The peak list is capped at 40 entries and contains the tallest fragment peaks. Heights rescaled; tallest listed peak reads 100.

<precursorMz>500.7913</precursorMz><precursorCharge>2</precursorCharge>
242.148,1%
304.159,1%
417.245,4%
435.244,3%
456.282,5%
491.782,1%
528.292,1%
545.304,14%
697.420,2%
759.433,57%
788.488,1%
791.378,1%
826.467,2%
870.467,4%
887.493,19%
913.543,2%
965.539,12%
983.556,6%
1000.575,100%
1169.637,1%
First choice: LQK[hydroxyisobutyryl]QIER
Probability: 80%
Not ruled out: something else - 20%
Neutral mass: 999.568 Da
Peak identities:
242.148,1% = b2
304.159,1% = y2
417.245,4% = y3
435.244,3% = y6-H2O++
456.282,5% = b3
491.782,1% = precursor-H2O++
528.292,1% = ?
545.304,14% = y4
697.420,2% = b5
759.433,57% = y5
788.488,1% = ?
791.378,1% = ?
826.467,2% = b6
870.467,4% = y6-NH3
887.493,19% = y6
913.543,2% = ?
965.539,12% = ?
983.556,6% = ?
1000.575,100% = precursor
1169.637,1% = ?

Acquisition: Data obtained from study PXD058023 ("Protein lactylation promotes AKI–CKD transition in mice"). The biological source of the sample is Mus musculus. Sample details: material: kidney. The digesting enzyme was trypsin. The instrument used was timsTOF Pro. The software merged each recognised isotope cluster into one peak at charge 1.